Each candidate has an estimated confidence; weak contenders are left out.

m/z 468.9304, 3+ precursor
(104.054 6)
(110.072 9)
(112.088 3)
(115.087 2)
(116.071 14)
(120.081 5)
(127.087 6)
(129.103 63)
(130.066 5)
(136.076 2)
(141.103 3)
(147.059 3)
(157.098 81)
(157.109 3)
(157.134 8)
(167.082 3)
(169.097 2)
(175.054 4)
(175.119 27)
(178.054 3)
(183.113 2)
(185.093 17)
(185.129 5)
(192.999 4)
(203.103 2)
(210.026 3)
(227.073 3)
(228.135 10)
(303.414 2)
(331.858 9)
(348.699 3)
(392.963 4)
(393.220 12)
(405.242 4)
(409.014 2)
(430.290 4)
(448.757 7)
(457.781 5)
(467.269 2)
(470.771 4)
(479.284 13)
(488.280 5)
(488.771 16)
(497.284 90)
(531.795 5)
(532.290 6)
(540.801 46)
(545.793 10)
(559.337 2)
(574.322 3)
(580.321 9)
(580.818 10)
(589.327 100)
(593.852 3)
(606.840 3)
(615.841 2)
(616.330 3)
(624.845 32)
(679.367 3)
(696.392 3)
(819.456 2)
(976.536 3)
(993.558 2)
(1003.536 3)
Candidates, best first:
1) (carb)-LAPSPSLHEVRR | 0.90
Modified residues: carbamylation on the N-terminus
Error: +4.3 ppm
Bonds covered: 10 of 11
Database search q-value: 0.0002
Protein match: Nicotinate phosphoribosyltransferase (pncB, A0A0S4KSZ6)
Location: 392-403
Species: Candidatus Nitrospira
Observed mass: 1403.769 Da
Fragment matches:
(104.054 6) (?)
(110.072 9) (imm H)
(112.088 3) (imm R-NH3)
(115.087 2) (?)
(116.071 14) (?)
(120.081 5) (?)
(127.087 6) (?)
(129.103 63) (a_1)
(130.066 5) (?)
(136.076 2) (?)
(141.103 3) (int(AP-CO))
(147.059 3) (?)
(157.098 81) (b_1)
(157.109 3) (y_1-H2O)
(157.134 8) (?)
(167.082 3) (int(PS-H2O))
(169.097 2) (int(AP))
(175.054 4) (?)
(175.119 27) (y_1)
(178.054 3) (?)
(183.113 2) (?)
(185.093 17) (int(PS))
(185.129 5) (?)
(192.999 4) (?)
(203.103 2) (?)
(210.026 3) (?)
(227.073 3) (?)
(228.135 10) (b_2)
(303.414 2) (?)
(331.858 9) (?)
(348.699 3) (y_5++)
(392.963 4) (?)
(393.220 12) (y_10+++)
(405.242 4) (y_6++)
(409.014 2) (?)
(430.290 4) (y_3)
(448.757 7) (y_7++)
(457.781 5) (?)
(467.269 2) (?)
(470.771 4) (?)
(479.284 13) (?)
(488.280 5) (y_8-H2O++)
(488.771 16) (y_8-NH3++)
(497.284 90) (y_8++)
(531.795 5) (y_9-H2O++)
(532.290 6) (y_9-NH3++)
(540.801 46) (y_9++)
(545.793 10) (?)
(559.337 2) (y_4)
(574.322 3) (?)
(580.321 9) (y_10-H2O++)
(580.818 10) (y_10-NH3++)
(589.327 100) (y_10++)
(593.852 3) (?)
(606.840 3) (?)
(615.841 2) (b_11++)
(616.330 3) (y_11-NH3++)
(624.845 32) (y_11++)
(679.367 3) (y_5-NH3)
(696.392 3) (y_5)
(819.456 2) (?)
(976.536 3) (y_8-NH3)
(993.558 2) (y_8)
(1003.536 3) (?)

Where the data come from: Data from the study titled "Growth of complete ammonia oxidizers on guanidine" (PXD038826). Sampled organism(s): Candidatus Nitrospira inopinata. The protease here was trypsin. Acquisition: HCD on Q Exactive HF.